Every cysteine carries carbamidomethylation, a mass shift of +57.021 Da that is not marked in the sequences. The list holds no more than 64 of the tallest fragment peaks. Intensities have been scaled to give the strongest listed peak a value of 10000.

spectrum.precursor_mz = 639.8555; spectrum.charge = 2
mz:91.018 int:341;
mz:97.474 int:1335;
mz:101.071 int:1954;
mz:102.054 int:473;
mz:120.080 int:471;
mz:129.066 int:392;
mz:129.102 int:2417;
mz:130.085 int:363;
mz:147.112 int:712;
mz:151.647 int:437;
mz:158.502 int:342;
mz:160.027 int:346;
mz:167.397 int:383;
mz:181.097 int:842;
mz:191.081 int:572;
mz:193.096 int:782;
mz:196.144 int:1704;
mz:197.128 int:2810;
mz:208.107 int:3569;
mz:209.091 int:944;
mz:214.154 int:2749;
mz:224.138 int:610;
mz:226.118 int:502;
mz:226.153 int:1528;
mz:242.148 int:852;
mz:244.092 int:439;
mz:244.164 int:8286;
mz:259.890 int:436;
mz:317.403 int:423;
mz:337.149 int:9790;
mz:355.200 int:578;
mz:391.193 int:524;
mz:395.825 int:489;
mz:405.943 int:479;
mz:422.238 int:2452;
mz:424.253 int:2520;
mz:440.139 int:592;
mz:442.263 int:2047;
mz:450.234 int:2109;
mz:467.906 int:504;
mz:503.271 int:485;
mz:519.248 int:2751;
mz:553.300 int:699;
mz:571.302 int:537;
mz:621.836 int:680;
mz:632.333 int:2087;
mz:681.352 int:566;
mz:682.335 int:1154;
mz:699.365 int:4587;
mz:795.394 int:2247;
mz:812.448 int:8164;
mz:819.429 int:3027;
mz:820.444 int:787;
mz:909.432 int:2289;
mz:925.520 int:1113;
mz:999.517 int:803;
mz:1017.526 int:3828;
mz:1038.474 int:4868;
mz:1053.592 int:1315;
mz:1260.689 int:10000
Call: QPQIIQEPTPK
Match probability: 0.99
Elemental formula: C57H95N15O18
Monoisotopic mass: 1277.6980 Da
Error: -1.2 ppm
Share of listed intensity explained: 59%
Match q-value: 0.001
Organism: Paramecium tetraurelia
Observed mass: 1277.696 Da
Fragment matches:
m/z 147.112: y_1
m/z 244.164: y_2
m/z 442.263: y_4
m/z 571.302: y_5
m/z 699.365: y_6
m/z 812.448: y_7
m/z 925.520: y_8
m/z 1053.592: y_9
m/z 226.118: b_2
m/z 129.102: y_1-H2O
m/z 130.085: y_1-NH3
m/z 226.153: y_2-H2O
m/z 424.253: y_4-H2O
m/z 553.300: y_5-H2O
m/z 681.352: y_6-H2O
m/z 682.335: y_6-NH3
m/z 208.107: b_2-H2O
m/z 209.091: b_2-NH3
m/z 337.149: b_3-NH3
m/z 450.234: b_4-NH3
m/z 819.429: b_7-H2O
m/z 1017.526: b_9-H2O
m/z 101.071: a_1
m/z 214.154: internal QI-CO
m/z 242.148: internal QI
m/z 102.054: E immonium

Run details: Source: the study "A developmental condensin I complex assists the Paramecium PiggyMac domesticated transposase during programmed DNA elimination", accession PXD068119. Sample origin: Paramecium tetraurelia. The digestion used trypsin. Measurements were performed with timsTOF Pro 2 as the instrument.